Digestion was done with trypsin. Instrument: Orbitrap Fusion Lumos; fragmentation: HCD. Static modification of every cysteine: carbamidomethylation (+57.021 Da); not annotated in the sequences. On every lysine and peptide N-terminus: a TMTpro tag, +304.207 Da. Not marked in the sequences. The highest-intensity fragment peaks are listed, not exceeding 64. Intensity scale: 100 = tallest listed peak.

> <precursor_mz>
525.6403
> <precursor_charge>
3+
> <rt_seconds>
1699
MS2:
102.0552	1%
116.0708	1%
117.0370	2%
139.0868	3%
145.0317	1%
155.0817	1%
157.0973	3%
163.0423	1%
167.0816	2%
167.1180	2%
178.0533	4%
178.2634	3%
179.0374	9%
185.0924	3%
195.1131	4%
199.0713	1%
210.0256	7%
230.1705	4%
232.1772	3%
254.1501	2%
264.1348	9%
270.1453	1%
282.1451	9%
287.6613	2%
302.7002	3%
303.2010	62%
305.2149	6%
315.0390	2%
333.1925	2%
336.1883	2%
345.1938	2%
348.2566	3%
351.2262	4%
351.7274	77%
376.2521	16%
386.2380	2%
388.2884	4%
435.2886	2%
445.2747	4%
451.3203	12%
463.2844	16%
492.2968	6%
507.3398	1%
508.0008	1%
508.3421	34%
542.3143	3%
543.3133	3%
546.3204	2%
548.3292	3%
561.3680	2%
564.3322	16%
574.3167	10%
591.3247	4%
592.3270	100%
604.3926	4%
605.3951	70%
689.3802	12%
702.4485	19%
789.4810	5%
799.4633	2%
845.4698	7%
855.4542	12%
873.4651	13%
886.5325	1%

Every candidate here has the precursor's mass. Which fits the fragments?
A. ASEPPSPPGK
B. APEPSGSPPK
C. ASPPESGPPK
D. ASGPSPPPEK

A, namely ASEPPSPPGK.

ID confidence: confident, 99%
Assignments: 592.33 is b3 | 351.73 is y4²⁺ | 605.40 is y3 | 303.20 is y3²⁺ | 508.34 is y2 | 702.45 is y4 | 376.25 is b1 | 463.28 is b2 | 564.33 is a3 | 873.47 is b6 | 689.38 is b4 | 451.32 is y1 | 855.45 is b6-H2O | 574.32 is b3-H2O | 282.15 is internal-PPS | 264.13 is internal-PPS-H2O | 845.47 is a6 | 305.21 is cleaved tag | 492.30 is y7²⁺ | 789.48 is y5 | 591.32 is y9-H2O²⁺ | 195.11 is internal-PP | 445.27 is b2-H2O | 348.26 is a1 | 185.09 is internal-PS | 157.10 is internal-PS-CO | 167.08 is internal-PS-H2O | 386.24 is y5-H2O²⁺ | 167.12 is internal-PP-CO | 435.29 is a2 | 102.06 is immonium E | 155.08 is internal-PG | 886.53 is y6